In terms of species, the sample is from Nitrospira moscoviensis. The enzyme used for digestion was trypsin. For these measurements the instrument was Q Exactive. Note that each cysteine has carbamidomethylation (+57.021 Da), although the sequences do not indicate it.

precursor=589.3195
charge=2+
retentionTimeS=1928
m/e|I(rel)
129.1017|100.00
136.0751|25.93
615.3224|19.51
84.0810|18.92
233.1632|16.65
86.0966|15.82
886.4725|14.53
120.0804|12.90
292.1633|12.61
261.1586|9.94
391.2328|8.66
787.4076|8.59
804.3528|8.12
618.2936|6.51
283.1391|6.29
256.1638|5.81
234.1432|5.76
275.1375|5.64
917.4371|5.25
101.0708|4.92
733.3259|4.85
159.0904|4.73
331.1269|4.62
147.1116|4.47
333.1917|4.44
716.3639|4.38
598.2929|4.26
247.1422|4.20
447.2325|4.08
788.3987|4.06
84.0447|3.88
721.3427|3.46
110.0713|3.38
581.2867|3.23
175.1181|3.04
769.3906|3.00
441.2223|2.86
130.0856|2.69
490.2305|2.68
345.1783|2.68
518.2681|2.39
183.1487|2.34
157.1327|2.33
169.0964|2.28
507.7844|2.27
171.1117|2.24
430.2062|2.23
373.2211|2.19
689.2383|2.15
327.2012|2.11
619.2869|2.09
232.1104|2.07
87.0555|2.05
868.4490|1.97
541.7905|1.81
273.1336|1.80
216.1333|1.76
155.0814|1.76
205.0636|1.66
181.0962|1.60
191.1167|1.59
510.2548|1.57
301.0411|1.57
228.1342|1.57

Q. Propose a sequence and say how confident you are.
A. YKVATPANWK (prob. 0.99)

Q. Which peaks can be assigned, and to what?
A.
m/z 84.08: immonium K-NH3
m/z 87.06: immonium N
m/z 129.10: y1-H2O
m/z 130.09: y1-NH3
m/z 136.08: immonium Y
m/z 147.11: y1
m/z 159.09: immonium W
m/z 275.14: b2-NH3
m/z 283.14: internal-PAN
m/z 292.16: b2
m/z 333.19: y2
m/z 373.22: b3-H2O
m/z 391.23: b3
m/z 430.21: y3-NH3
m/z 447.23: y3
m/z 507.78: y9 2+
m/z 518.27: y4
m/z 598.29: y5-NH3
m/z 615.32: y5
m/z 716.36: y6
m/z 769.39: y7-H2O
m/z 787.41: y7
m/z 868.45: y8-H2O
m/z 886.47: y8

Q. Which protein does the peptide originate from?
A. Peroxiredoxin (bcp3, A0A0K2GCR5), residues 163 to 172.

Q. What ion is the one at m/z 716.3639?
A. Identity of m/z 716.3639: y6 - the last 6 residues (TPANWK), charge 1+.

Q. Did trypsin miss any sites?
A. Yes, 1; the enzyme did not cut after K2.